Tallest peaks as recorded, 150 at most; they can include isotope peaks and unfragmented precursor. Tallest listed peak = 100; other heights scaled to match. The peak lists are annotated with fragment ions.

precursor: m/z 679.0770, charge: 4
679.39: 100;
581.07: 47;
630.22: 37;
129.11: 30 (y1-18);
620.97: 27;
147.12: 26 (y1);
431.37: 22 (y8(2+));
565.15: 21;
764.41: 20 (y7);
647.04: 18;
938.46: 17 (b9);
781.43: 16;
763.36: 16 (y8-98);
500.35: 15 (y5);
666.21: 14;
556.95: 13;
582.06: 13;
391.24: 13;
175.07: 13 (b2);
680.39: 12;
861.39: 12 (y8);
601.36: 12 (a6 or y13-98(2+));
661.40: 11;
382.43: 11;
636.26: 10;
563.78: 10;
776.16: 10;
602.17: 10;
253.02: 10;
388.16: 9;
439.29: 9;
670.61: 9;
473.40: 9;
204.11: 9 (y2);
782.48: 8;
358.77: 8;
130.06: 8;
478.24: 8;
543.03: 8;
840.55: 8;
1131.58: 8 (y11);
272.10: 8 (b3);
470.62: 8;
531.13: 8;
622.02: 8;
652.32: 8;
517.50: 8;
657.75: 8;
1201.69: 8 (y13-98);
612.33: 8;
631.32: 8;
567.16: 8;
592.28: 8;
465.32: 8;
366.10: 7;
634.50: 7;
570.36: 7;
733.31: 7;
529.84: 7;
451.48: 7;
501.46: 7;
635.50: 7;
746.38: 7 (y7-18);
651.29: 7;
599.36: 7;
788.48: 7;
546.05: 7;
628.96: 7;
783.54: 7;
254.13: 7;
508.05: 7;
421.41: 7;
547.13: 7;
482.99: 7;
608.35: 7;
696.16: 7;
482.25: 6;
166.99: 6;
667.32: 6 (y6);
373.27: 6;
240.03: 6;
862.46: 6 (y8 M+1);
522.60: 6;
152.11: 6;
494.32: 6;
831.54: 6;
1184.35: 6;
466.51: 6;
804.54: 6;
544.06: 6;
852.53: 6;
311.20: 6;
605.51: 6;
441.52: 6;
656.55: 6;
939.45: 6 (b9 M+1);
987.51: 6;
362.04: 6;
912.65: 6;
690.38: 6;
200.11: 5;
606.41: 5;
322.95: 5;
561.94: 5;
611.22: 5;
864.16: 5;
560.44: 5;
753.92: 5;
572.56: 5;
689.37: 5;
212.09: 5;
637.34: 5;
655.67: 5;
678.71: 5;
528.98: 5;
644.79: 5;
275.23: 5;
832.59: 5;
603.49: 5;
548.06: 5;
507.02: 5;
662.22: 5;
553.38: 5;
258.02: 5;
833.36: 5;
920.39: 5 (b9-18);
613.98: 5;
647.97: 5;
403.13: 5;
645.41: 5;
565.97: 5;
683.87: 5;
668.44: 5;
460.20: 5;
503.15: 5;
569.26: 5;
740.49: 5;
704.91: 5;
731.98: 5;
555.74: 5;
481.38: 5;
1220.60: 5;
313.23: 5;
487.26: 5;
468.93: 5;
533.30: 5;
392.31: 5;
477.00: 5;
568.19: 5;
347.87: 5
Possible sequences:
1) SSPSNRPPDGPGHQPAAAKPPS[Phospho]PAQGK	0.99
Theoretical neutral mass: 2712.2769 Da
Precursor error: +0.7 ppm
Matched intensity: 18%
Source protein: E3 ubiquitin-protein ligase ZFP91 (Zfp91, Q62511)
Measured neutral mass: 2712.279 Da

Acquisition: Material from Mus musculus was analysed. These spectra were measured on Orbitrap Fusion Lumos. Fragment masses are of low resolution, good to about 0.5 m/z.